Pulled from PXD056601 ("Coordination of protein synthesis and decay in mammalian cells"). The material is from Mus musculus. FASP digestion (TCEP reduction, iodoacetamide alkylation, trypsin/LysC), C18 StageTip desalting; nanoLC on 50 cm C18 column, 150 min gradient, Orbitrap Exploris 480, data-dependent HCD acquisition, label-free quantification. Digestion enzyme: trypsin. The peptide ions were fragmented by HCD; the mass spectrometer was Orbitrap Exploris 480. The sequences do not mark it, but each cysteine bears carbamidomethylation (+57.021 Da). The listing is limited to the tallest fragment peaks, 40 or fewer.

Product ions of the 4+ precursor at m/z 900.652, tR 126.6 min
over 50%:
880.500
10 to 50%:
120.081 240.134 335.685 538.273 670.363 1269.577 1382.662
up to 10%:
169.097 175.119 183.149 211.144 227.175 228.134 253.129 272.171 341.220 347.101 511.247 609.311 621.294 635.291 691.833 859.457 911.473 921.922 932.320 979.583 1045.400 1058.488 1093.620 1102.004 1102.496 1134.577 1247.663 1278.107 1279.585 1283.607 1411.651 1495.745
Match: CDACPEGAALPAALSCLSCLASFCSAHLAPHER, 0.90
Formula: C149H235N45O49S5; Monoisotopic mass: 3598.5884 Da; Explained intensity: 30%; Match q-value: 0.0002; Protein match: E3 ubiquitin-protein ligase TRIM47 (Trim47, Q8C0E3); Location: 133-165
What each peak is: [(120.081, "immonium F"), (175.119, "y1"), (240.134, "internal PAA"), (347.101, "b3"), (538.273, "y4"), (609.311, "y5"), (859.457, "y7"), (921.922, "y16²⁺"), (932.320, "b9"), (1045.400, "b10"), (1058.488, "y18²⁺"), (1102.004, "y19²⁺"), (1269.577, "y23-NH3²⁺"), (1278.107, "y23²⁺"), (1411.651, "y12")]